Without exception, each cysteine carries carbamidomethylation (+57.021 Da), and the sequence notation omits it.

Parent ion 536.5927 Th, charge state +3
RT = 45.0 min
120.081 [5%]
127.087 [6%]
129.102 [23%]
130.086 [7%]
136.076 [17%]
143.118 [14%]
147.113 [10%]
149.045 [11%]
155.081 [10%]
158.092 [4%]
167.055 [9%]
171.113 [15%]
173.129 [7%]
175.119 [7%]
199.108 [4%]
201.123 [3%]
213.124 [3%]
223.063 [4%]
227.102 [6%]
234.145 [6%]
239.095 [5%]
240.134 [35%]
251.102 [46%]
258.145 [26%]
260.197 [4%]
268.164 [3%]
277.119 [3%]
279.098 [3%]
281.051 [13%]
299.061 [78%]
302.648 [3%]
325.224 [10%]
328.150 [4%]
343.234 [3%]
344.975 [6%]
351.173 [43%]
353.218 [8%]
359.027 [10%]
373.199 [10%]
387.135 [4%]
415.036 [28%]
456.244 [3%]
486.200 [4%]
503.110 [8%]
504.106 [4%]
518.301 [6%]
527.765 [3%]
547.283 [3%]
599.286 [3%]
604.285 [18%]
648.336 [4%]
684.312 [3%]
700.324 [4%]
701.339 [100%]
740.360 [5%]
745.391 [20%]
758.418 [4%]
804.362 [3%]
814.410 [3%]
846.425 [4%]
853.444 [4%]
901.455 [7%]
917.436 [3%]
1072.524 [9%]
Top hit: DYEKPETPECVLK - fairly confident, 95%
Mods: only the fixed ones
Chemical formula: C70H110N16O25S
Calculated monoisotopic mass: 1606.7549 Da
Error: +0.9 ppm
Intensity explained: 21%
Bonds covered: 6 of 12
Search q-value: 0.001
Specificity: one end was not made by the enzyme
Interpreted peaks:
  129.102 y1-H2O
  130.086 y1-NH3
  136.076 imm. Y
  147.113 y1
  251.102 a2
  260.197 y2
  279.098 b2
  373.199 y6++
  527.765 y9-H2O++
  648.336 y5
  745.391 y6
  1072.524 y9

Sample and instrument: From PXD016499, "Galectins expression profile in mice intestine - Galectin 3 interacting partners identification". Material from Mus musculus was analysed. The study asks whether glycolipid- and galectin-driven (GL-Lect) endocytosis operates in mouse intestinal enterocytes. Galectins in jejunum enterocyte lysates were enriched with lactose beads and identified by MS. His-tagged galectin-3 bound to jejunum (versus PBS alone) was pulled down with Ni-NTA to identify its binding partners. Conditions of this sample: strain: C57BL/6; material: jejunum enterocytes. The proteins were cleaved with trypsin. Fragmentation: HCD.